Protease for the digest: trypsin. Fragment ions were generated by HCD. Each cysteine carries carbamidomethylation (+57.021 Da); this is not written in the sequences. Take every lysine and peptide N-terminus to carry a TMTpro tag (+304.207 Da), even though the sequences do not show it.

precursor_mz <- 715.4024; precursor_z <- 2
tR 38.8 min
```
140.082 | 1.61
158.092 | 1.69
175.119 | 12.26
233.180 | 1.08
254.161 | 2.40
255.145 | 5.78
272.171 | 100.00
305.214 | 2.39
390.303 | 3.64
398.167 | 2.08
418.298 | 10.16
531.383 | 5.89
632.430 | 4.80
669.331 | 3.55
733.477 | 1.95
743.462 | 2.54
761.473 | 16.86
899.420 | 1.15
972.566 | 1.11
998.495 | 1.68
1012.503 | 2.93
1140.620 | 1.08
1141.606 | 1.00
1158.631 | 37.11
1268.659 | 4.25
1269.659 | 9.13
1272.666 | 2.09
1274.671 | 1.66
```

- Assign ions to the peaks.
  158.092: y1-NH3, 175.119: y1, 254.161: y2-H2O, 255.145: y2-NH3, 272.171: y2, 305.214: whole tag, 390.303: a1, 398.167: PNAD internal, 418.298: b1, 531.383: b2, 632.430: b3, 669.331: y6, 733.477: a4, 743.462: b4-H2O, 761.473: b4, 899.420: y8, 972.566: b6, 1012.503: y9, 1140.620: b8-H2O, 1141.606: b8-NH3, 1158.631: b8

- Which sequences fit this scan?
  1) ILTEPNADPR (confidence 99%)